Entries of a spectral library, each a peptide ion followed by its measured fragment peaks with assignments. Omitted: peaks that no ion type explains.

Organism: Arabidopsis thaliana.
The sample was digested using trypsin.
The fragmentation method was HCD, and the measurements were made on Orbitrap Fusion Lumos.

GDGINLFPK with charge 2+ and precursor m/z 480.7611
[120.081, 295] F immonium
[129.102, 274] y1-18
[130.086, 76] y1-17
[145.061, 149] a2
[147.113, 241] y1
[173.056, 239] b2
[226.156, 124] y2-18
[230.078, 132] b3
[244.166, 999] y2
[285.157, 87] internal-GIN
[341.219, 83] internal-INL
[375.204, 111] internal-NLF
[391.235, 286] y3
[398.241, 74] internal-GINL
[472.249, 63] precursor-17^2
[504.318, 97] y4
[601.337, 71] y5-17
[618.362, 617] y5
[788.468, 219] y7
P(correct): 0.99

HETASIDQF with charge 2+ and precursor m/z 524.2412
[101.071, 280] Q immonium
[110.071, 259] H immonium
[120.081, 799] F immonium
[166.086, 968] y1
[173.129, 75] internal-SI-28
[183.113, 77] internal-SI-18
[201.123, 139] internal-SI
[229.118, 181] internal-ID
[239.114, 72] a2
[244.093, 451] internal-DQ
[249.098, 59] b2-18
[267.109, 666] b2
[276.134, 375] y2-18
[277.119, 542] y2-17
[294.145, 145] y2
[311.154, 74] b6-18^2
[316.151, 97] internal-SID
[368.156, 178] b3
[377.673, 62] b7^2
[392.146, 370] y3-17
[421.183, 105] b4-18
[439.194, 344] b4
[508.215, 706] b5-18
[526.226, 999] b5
[611.315, 165] a6
[621.299, 666] b6-18
[639.310, 473] b6
[736.326, 122] b7-18
[754.337, 747] b7
[864.386, 67] b8-18
[882.394, 246] b8
P(correct): 0.99

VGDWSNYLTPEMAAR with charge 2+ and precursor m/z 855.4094
[159.091, 478] W immonium
[175.119, 183] y1
[227.102, 62] internal-PE
[246.155, 57] y2
[272.124, 220] b3
[274.118, 96] internal-WS
[317.192, 56] y3
[365.144, 60] internal-SNY
[448.234, 135] y4
[545.240, 57] b5
[642.250, 48] b6-17
[657.305, 76] y6-17
[674.329, 999] y6
[775.376, 742] y7
[822.334, 47] b7
[888.460, 885] y8
[1051.521, 414] y9
[1148.535, 64] y10-17
[1165.562, 420] y10
[1235.580, 73] y11-17
[1252.594, 559] y11
P(correct): 0.90

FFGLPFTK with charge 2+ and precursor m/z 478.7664
[120.081, 999] F immonium
[129.103, 68] y1-18
[130.087, 17] y1-17
[147.113, 49] y1
[205.098, 13] internal-FG
[217.134, 38] internal-PF-28
[230.151, 28] y2-18
[245.129, 47] internal-PF
[248.161, 98] y2
[249.124, 17] internal-FT
[267.150, 476] a2
[295.145, 102] b2
[318.183, 13] internal-FGL
[328.167, 16] internal-PFT-18
[346.177, 65] internal-PFT
[352.167, 73] b3
[395.230, 26] y3
[415.236, 12] internal-FGLP
[474.273, 38] y4-18
[492.284, 430] y4
[605.366, 28] y5
[644.377, 14] y6-18
[662.391, 424] y6
[809.458, 142] y7
P(correct): 0.99